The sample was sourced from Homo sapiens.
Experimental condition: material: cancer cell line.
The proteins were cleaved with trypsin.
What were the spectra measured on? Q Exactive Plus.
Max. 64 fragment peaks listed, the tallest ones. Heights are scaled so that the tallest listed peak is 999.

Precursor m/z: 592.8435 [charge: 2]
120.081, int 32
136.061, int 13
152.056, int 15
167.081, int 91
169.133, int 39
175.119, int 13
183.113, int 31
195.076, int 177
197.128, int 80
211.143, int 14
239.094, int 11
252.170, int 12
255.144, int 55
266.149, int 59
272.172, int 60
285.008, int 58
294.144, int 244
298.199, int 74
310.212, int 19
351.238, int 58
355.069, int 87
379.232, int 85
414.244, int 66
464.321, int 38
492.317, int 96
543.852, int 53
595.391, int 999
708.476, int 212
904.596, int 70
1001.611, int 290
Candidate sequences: {"LS[+79.9663]PVIPLIPR": "99%"}
PTMs: phosphorylation on S2 | Theoretical neutral mass: 1183.6730 Da | Error: -0.5 ppm | Share of listed intensity explained: 60% | Bond coverage: 5 of 9 | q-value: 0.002 | Protein match: Histone-lysine N-methyltransferase 2D (KMT2D, O14686) | Residues: 4737-4746 | Taxon: Homo sapiens
Explained peaks: y_1+ 175.119; y_2+ 272.172; y_5+ 595.391; y_5++ 298.199; y_6+ 708.476; y_8+ 904.596; y_2-NH3+ 255.144; b_2-H3PO4+ 183.113; b_4-H3PO4+ 379.232; b_5-H3PO4+ 492.317; prec-H3PO4++ 543.852; internal PV-CO 169.133; internal PV 197.128; internal IP 211.143; internal PVI 310.212